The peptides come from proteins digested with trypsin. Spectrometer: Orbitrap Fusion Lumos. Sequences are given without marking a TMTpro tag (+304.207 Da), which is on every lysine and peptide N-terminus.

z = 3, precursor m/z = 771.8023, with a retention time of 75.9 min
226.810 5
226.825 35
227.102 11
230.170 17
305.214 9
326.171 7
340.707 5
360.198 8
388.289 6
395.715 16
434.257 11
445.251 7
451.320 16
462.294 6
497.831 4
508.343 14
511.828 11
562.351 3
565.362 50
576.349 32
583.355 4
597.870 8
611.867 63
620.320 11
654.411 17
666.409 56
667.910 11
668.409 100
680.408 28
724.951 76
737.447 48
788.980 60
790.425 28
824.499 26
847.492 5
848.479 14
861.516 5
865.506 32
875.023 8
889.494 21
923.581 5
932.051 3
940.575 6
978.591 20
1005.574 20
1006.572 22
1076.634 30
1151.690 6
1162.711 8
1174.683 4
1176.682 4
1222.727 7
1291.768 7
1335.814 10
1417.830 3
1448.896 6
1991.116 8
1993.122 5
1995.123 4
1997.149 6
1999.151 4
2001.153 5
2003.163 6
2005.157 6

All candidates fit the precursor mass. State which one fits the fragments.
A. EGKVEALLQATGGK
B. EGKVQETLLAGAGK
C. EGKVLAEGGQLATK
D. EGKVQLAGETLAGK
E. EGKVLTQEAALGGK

Selected: A, EGKVEALLQATGGK.

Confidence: firm
Identified fragments: 305.214: intact tag, 434.257: b1, 451.320: y1, 462.294: b3²⁺, 508.343: y2, 511.828: b4²⁺, 565.362: y3, 576.349: b5²⁺, 611.867: b6²⁺, 666.409: y4, 668.409: b7²⁺, 724.951: b8²⁺, 737.447: y5, 788.980: b9²⁺, 824.499: b10²⁺, 847.492: y6-H2O, 848.479: y6-NH3, 865.506: y6, 875.023: b11²⁺, 923.581: b3, 932.051: b13²⁺, 940.575: y13²⁺, 978.591: y7, 1151.690: b5, 1162.711: y9, 1222.727: b6, 1335.814: b7, 1448.896: b8